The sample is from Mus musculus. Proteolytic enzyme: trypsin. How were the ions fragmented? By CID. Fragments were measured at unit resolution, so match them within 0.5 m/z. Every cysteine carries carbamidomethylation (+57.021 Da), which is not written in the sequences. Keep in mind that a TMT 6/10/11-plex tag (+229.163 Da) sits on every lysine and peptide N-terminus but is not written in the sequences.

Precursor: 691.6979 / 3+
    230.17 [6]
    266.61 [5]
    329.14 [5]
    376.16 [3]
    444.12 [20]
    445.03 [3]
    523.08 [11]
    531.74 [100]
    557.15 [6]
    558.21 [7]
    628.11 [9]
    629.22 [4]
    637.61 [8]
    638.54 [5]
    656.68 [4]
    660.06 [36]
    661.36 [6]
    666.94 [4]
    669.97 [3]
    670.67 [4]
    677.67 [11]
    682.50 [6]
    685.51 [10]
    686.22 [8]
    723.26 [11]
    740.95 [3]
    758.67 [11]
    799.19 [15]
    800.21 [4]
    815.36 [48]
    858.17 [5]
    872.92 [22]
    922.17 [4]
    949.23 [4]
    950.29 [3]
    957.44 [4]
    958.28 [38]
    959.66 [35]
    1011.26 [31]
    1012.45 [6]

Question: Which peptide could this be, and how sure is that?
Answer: VDLAGNPDCSGPERK (confidence 99%)

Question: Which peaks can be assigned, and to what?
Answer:
y_7++ 531.74
y_5 815.36
b_8 1011.26
y_14++ 872.92
b_2 444.12
b_6 799.19
y_11++ 723.26
y_12++ 758.67
y_7-H2O++ or y_7-NH3++ 523.08
b_4 628.11
y_9++ 637.61
b_3 557.15
b_8 iso1 1012.45
y_3 661.36
b_1 329.14
y_2++ 266.61
b_6 iso1 800.21
b_4 iso1 629.22
b_2 iso1 445.03
y_1 376.16

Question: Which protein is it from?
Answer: A-kinase anchor protein 9 (Akap9, Q70FJ1), residues 66 to 80.

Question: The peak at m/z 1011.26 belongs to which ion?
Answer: m/z 1011.26 represents b_8, namely the first 8 residues (VDLAGNPD), charge 1+.

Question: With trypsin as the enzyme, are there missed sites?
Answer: 1 in total, after R14.